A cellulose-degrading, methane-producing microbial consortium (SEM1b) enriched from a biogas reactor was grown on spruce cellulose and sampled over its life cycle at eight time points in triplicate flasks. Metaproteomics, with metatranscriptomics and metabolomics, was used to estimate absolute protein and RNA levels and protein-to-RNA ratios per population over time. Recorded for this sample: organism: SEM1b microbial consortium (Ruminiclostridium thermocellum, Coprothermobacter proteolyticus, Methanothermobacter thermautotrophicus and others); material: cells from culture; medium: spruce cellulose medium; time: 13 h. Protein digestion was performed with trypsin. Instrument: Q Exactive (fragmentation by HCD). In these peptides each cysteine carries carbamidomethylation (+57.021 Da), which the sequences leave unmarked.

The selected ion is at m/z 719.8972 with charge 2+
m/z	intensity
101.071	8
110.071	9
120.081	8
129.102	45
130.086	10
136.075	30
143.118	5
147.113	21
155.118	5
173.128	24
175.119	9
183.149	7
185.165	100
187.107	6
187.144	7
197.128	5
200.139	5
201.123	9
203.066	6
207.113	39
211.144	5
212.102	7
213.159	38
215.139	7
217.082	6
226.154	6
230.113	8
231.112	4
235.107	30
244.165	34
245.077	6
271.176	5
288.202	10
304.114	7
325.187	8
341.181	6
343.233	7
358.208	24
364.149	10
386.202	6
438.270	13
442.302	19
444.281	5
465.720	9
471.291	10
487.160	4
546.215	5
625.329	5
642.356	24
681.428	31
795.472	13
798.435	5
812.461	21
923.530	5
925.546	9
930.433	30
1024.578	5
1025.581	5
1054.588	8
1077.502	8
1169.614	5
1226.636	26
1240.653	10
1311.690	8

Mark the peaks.
- 101.071: imm. Q
- 129.102: y_1-H2O
- 130.086: y_1-NH3
- 147.113: y_1
- 185.165: a_2
- 213.159: b_2
- 226.154: y_2-H2O
- 244.165: y_2
- 304.114: internal-SDT
- 325.187: internal-NPI
- 341.181: y_3-NH3
- 358.208: y_3
- 438.270: internal-NPIL
- 471.291: y_4
- 681.428: y_6
- 795.472: y_7
- 923.530: y_8
- 1024.578: y_9
- 1025.581: y_9 M+1
- 1226.636: y_11

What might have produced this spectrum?
IVSDTQNPILNPK (confidence 0.99)

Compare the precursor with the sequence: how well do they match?
The error is -2.0 ppm relative to the theoretical m/z of 719.8986.